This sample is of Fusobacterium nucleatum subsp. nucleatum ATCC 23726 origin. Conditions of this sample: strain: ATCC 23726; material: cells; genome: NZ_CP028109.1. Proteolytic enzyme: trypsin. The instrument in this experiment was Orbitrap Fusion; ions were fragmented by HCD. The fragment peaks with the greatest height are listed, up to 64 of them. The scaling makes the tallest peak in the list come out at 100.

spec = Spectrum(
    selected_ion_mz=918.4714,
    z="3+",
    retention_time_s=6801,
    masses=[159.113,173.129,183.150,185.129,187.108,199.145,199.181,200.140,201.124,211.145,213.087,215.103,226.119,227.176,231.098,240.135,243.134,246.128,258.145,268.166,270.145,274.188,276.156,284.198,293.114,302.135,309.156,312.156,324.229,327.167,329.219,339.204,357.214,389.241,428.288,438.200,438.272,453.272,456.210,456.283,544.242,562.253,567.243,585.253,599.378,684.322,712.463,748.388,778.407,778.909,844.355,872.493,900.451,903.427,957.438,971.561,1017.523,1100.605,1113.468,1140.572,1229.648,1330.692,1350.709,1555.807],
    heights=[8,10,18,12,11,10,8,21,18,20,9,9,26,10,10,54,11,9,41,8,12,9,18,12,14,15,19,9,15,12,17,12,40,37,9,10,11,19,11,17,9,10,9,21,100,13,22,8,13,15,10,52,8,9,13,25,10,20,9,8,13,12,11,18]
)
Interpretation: GSIVVYESTVYPGATEEVC[Carbamidomethyl]LPILEK - firm
PTMs: carbamidomethylation on C19
Formula: C124H197N27O41S
Monoisotopic mass: 2752.3881 Da
Protein match: Nucleotide sugar dehydrogenase (wbtE, D5RFH2)
Location: 112-136
Protein's organism: Fusobacterium nucleatum
Ion assignments: 173.129 is internal SI-CO | 183.150 is internal LP-CO | 199.145 is internal VV | 199.181 is internal IL-CO | 201.124 is internal SI | 211.145 is internal LP | 213.087 is internal TE-H2O | 226.119 is internal PGA | 227.176 is internal IL | 231.098 is internal TE | 240.135 is b3-H2O | 243.134 is internal LE | 258.145 is b3 | 276.156 is y2 | 293.114 is internal YE | 302.135 is internal ATE | 324.229 is internal LPI | 327.167 is internal PGAT | 329.219 is a4 | 339.204 is b4-H2O | 357.214 is b4 | 389.241 is y3 | 428.288 is a5 | 438.272 is b5-H2O | 453.272 is internal PILE | 456.210 is internal PGATE | 456.283 is b5 | 585.253 is internal PGATEE | 599.378 is y5 | 712.463 is y6 | 748.388 is b7 | 778.407 is y14^2+ | 778.909 is y14^2+ M+1 | 872.493 is y7 | 971.561 is y8 | 1017.523 is b10-H2O | 1100.605 is y9 | 1140.572 is y20-H2O^2+ | 1229.648 is y10 | 1330.692 is y11 | 1555.807 is y14